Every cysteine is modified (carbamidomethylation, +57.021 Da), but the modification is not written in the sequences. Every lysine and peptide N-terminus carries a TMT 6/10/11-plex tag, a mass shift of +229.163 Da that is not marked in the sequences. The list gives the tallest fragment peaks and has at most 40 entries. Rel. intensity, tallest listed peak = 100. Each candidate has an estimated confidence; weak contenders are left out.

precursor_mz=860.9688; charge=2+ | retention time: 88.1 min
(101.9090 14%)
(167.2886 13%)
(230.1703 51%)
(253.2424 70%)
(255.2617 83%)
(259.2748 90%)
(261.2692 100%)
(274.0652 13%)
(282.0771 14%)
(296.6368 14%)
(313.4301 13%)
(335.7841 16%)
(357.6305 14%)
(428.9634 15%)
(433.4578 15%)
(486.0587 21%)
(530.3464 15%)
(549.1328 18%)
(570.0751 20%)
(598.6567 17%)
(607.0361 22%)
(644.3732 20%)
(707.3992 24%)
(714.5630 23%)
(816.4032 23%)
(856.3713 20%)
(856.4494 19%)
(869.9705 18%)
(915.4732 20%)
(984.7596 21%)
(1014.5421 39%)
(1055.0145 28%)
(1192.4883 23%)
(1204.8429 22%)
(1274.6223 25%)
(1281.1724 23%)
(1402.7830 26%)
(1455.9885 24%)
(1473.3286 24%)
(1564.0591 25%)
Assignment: NQEQSVVMEAK (prob. 90%)
Modified residues: only the fixed ones | Theoretical neutral mass: 1719.9231 Da | Mass error: -0.0 ppm | Intensity explained: 17% | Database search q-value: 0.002 | Source protein: Aminopeptidase (MGAL_10B019629, A0A8B6D196) | Location: 743-753 | Taxon: Mytilus galloprovincialis
Explained peaks: 230.17 [tag ion], 707.40 [y4], 816.40 [b5], 915.47 [b6], 1014.54 [b7], 1274.62 [b9]

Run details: The sample was sourced from Mytilus galloprovincialis. Recorded for this sample: run type: fraction series; material: gills; mixed conditions: control, solvent control (acetone) and TDCPP 10 µg/L at 7 and 28 days; extract: high pH reversed-phase peptide fraction; fraction: fraction 3. Proteins were cut into peptides with trypsin. The experiment used LTQ Orbitrap Elite as its mass spectrometer.